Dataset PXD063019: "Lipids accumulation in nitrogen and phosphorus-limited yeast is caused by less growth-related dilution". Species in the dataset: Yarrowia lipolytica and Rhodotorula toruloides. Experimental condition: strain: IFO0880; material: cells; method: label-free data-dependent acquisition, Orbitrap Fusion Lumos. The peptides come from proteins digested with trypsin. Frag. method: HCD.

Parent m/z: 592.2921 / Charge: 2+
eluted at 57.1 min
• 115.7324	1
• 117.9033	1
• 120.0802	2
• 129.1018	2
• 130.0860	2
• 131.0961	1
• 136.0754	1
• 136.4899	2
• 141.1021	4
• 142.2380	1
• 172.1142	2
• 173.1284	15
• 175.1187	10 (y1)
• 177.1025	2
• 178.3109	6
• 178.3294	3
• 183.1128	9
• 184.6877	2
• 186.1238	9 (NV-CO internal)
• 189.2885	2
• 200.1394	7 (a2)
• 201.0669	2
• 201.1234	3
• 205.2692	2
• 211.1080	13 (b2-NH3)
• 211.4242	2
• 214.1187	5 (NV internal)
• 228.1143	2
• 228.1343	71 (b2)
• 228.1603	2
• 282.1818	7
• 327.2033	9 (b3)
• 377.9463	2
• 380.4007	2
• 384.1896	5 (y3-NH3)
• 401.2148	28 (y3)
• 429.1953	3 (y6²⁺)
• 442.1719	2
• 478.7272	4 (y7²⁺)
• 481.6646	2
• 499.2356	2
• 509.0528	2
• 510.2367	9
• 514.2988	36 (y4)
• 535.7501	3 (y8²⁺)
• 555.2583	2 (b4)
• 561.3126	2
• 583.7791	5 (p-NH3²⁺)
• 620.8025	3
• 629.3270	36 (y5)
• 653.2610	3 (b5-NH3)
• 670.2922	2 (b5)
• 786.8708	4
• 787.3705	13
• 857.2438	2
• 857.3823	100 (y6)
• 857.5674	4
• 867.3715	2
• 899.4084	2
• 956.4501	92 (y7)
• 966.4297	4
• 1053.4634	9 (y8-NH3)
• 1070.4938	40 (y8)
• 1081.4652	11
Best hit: INVC[Nethylmaleimide]DLPER
Est. probability: 0.99
PTMs: N-ethylmaleimide on C4 | Calculated mass: 1182.5703 Da | Error: -0.6 ppm | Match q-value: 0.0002 | Precursor neutral mass: 1182.570 Da | Residues whose order the peaks leave open: P7-E8